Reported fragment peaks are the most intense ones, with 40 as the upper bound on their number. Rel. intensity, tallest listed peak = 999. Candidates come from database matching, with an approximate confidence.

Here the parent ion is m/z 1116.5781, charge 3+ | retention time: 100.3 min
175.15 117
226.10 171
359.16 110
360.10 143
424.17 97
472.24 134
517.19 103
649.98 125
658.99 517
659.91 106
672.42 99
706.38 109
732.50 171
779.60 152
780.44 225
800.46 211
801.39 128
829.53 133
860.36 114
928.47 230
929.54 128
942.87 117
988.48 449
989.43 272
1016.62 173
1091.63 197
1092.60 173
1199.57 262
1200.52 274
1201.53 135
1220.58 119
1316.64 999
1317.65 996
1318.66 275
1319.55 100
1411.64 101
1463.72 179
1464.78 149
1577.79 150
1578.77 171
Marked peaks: y1 (175.15); y3 (359.16); y4 (472.24); y6 (672.42); y8 (800.46); y9 (928.47); y10 (1091.63); y12 (1316.64); y12^2 (658.99); y13 (1463.72); y14 (1577.79); b7 (860.36); b8 (988.48); b10 (1199.57); b12 (1411.64); b12^2 (706.38); b14^2 (829.53); b16^2 (942.87); b17^2 (1016.62); y13^2 or b6 (732.50); b28-17^2 or b28-18^2 (1578.77); y8+i (801.39); y9+i (929.54); b8+i (989.43); y10+i (1092.60); y12+i (1317.65); y13+i (1464.78)
Peptide: [+42.0106]-FLDEKGQQPNPDFVLNFPQYQGASILLAR (0.55) / FLDEK[+42.0106]GQQPNPDFVLNFPQYQGASILLAR (0.10) / something else (0.35)
The site of the modification is ambiguous.

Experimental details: The protease used was trypsin. The mass spectrometer used was Orbitrap Fusion, with HCD as the fragmentation method. Low-resolution MS/MS; allow 0.5 m/z on fragment masses.